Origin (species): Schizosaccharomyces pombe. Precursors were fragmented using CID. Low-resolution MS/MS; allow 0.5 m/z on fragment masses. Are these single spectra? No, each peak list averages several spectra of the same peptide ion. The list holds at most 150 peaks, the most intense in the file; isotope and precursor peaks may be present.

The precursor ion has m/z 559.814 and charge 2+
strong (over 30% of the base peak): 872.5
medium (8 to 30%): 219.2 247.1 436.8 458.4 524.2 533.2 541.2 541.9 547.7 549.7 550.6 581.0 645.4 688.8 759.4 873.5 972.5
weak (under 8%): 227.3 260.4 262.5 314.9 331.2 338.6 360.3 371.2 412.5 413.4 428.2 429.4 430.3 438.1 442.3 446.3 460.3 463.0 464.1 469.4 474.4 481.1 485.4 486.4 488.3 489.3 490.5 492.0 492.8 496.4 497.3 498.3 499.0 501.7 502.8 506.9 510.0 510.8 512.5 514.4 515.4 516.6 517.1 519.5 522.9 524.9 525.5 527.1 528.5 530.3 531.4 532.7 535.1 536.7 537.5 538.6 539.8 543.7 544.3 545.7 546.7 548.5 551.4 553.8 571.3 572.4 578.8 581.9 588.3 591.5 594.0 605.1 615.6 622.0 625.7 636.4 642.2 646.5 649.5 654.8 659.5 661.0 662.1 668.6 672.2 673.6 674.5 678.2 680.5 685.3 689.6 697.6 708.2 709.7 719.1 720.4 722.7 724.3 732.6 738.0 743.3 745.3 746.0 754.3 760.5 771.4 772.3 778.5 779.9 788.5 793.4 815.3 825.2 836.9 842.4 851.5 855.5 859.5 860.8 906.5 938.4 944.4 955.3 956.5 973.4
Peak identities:
- y8+, 872.5
- y7+, 759.4
- prec-H2O++, 550.6
- y8+ M+1, 873.5
- a2+, 219.2
- b2+, 247.1
- y8++, 436.8
- y6+, 645.4
- b9+, 972.5
- y5+, 531.4
- y4+, 460.3
- y7+ M+1, 760.5
- y8-NH3+, 855.5
- y3+, 331.2
- b8-NH3+, 842.4
- b3+, 360.3
- y6+ M+1, 646.5
- b7-NH3+, 771.4
- b9+ M+1, 973.4
- b7+, 788.5
- b8+, 859.5
- b5-NH3+, 571.3
- b5+, 588.3
- b7-NH3+ M+1, 772.3
Likeliest peptide: FVLNNAEALK
Estimated confidence: 0.99
Formula: C51H83N13O15
Monoisotopic mass: 1117.6132 Da
Protein match: Guanosine-diphosphatase (gdp1, Q9UT35)
Position in protein: 343-352
Protein's organism: Schizosaccharomyces pombe
Order not fixed by the main ion series: F1-V2